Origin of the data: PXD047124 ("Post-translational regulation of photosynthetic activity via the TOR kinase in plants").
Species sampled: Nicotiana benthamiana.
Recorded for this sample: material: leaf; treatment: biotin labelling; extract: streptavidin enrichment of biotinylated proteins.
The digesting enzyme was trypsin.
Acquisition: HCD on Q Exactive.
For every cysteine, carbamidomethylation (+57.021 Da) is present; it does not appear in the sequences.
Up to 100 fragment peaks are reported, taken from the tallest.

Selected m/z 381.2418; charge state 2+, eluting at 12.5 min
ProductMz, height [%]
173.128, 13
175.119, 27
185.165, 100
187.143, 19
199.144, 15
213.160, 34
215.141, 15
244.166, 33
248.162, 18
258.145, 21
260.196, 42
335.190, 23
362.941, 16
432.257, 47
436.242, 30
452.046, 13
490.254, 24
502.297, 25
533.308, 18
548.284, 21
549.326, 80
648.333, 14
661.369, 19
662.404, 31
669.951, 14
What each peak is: a2 = 185.165, y5 = 549.326, b2 = 213.160, y6 = 662.404, y4 = 436.242, y3 = 335.190, int(IT-28) = 187.143, y2 = 248.162, int(IT) = 215.141
Call: VLITSTK
Estimated confidence: firm, 99%
Not ruled out: none in contention
Chemical formula: C34H64N8O11; Mass error: -0.5 ppm; Intensity explained: 49%; Backbone bonds with an ion: 5 of 6; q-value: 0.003; Measured neutral mass: 760.469 Da; Residues the ladder does not order: T6-K7